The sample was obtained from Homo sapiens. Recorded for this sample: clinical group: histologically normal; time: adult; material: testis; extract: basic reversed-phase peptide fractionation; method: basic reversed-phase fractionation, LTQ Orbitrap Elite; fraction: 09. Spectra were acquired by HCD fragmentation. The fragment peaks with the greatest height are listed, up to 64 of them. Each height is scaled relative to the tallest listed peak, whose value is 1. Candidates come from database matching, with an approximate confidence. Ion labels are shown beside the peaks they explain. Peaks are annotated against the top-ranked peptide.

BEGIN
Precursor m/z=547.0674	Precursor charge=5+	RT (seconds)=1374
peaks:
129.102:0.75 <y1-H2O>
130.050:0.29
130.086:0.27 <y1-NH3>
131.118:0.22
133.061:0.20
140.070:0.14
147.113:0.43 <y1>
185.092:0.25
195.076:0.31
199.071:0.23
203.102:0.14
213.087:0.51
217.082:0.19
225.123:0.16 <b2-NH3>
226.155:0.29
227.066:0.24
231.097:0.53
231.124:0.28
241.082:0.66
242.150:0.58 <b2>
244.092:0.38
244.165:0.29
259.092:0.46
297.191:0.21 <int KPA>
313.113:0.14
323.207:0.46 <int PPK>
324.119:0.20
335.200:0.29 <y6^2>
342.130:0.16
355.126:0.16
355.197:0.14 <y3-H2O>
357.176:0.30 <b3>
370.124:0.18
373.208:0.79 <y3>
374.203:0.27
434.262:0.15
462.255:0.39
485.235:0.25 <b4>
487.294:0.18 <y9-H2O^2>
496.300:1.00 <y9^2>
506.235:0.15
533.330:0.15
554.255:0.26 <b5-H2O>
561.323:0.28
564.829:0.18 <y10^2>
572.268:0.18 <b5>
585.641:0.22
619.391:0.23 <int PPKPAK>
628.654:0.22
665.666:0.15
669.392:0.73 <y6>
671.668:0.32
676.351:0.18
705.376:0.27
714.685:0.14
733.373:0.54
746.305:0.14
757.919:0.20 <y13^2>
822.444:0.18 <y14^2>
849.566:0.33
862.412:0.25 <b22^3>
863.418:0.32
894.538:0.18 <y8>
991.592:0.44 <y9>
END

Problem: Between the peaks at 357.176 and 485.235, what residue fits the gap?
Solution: The two peaks differ by 128.059; this matches glutamine (Q), residue mass 128.059.

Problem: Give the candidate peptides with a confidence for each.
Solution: {"IQDQSEEEEEEEKHPPKPAKPEK": "99%"}

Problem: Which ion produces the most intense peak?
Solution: m/z 496.300 is assigned as y9^2, that is, the last 9 residues (PPKPAKPEK), charge 2+.

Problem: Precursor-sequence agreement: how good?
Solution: The calculated m/z is 547.0670, so the error is +0.8 ppm.